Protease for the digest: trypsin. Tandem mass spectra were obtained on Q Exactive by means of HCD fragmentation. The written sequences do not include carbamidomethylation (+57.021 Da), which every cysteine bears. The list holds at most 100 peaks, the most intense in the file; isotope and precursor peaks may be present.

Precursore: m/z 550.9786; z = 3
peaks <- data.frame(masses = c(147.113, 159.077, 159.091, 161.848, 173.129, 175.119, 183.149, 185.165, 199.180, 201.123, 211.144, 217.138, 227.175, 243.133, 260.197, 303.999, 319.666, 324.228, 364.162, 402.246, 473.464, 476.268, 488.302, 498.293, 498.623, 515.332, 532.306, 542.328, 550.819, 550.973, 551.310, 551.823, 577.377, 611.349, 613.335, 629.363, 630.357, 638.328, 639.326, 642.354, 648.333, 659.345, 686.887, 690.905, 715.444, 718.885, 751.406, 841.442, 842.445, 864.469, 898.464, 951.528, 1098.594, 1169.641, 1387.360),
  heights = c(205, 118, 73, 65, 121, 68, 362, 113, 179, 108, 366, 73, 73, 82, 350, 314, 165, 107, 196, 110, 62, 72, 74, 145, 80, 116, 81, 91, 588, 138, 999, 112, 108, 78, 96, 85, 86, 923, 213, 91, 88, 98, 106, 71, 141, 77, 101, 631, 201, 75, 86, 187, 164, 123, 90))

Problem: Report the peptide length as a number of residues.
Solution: Its length is 15 residues.

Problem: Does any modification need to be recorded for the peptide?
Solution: Modifications to report: none.

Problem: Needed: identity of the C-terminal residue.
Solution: Lysine, symbol K.

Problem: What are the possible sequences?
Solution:
- GTPLIAFSLLPHEQK	high

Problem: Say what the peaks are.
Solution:
m/z 638.328: y5
m/z 639.326: y5 13C
m/z 147.113: y1
m/z 364.162: int(PHE)
m/z 951.528: y8
m/z 319.666: y5++
m/z 1098.594: y9
m/z 498.293: y13+++
m/z 1169.641: y10
m/z 159.077: b2
m/z 324.228: int(PLI)
m/z 751.406: y6
m/z 629.363: int(PLIAFS)
m/z 498.623: y13+++ 13C
m/z 476.268: y8++